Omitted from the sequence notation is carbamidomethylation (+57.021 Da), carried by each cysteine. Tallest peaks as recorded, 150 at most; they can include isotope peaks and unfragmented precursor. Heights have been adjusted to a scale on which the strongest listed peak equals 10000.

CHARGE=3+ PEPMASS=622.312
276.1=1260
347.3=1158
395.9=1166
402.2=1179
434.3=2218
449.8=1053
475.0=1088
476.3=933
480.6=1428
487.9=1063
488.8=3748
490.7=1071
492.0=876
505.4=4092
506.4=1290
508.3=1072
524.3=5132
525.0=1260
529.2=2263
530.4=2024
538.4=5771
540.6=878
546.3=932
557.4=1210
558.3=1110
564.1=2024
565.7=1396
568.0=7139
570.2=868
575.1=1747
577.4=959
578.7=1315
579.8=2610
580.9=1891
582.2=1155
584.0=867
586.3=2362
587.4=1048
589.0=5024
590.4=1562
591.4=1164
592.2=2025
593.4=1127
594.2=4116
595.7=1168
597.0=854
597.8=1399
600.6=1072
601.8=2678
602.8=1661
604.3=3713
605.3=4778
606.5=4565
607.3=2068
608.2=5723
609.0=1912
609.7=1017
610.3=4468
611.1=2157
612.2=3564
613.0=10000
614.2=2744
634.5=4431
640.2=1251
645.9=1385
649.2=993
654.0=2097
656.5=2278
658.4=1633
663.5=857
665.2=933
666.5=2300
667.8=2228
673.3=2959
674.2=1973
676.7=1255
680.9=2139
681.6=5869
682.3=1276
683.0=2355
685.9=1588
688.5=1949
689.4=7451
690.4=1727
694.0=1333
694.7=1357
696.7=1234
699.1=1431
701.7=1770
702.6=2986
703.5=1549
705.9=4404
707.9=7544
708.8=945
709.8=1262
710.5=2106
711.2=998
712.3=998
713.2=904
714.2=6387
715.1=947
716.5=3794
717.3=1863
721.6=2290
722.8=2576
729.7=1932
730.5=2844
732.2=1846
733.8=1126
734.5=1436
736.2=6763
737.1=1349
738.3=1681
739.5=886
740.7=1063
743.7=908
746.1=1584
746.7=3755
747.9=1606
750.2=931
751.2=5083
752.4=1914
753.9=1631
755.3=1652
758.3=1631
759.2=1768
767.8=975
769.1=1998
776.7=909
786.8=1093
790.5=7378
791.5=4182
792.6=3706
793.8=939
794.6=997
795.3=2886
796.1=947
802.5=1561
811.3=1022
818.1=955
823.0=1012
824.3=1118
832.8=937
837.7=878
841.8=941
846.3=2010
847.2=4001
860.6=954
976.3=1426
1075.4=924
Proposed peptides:
#1 CDVSRGDWVTALASVTK: firm
Modifications: only the fixed ones
Molecular formula: C79H129N23O27S
Calculated monoisotopic mass: 1863.9149 Da
Explained intensity: 17%
Bonds covered: 9 of 16
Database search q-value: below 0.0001
From protein: Titin (Ttn, A2ASS6)
Neutral mass: 1863.914 Da
Order not fixed by the main ion series: C1-D2, R5-W8, A11-L12, V15-K17
Peak identities: 689.4 y7, 790.5 y8 or b7, 538.4 b9++ or y10++, 589.0 b10++, 505.4 y5, 716.5 b13++, 488.8 b8++, 702.6 y13++, 434.3 y4, 680.9 b12++, 690.4 y7 iso1, 746.1 y14++, 976.3 b8, 506.4 y5 iso1, 276.1 b2, 395.9 y8++ or b7++, 347.3 y3, 1075.4 b9

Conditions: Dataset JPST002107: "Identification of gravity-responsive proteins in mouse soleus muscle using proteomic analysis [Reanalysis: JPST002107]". Taxon: Mus musculus. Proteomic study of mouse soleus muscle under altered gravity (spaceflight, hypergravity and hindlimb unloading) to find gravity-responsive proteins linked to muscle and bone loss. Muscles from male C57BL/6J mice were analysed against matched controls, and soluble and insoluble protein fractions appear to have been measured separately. The sample: strain: C57BL/6J; material: soleus muscle; treatment: hypergravity. The digestion used trypsin. Instrument used: LTQ Orbitrap Elite. Fragment m/z values are accurate only to about 0.5.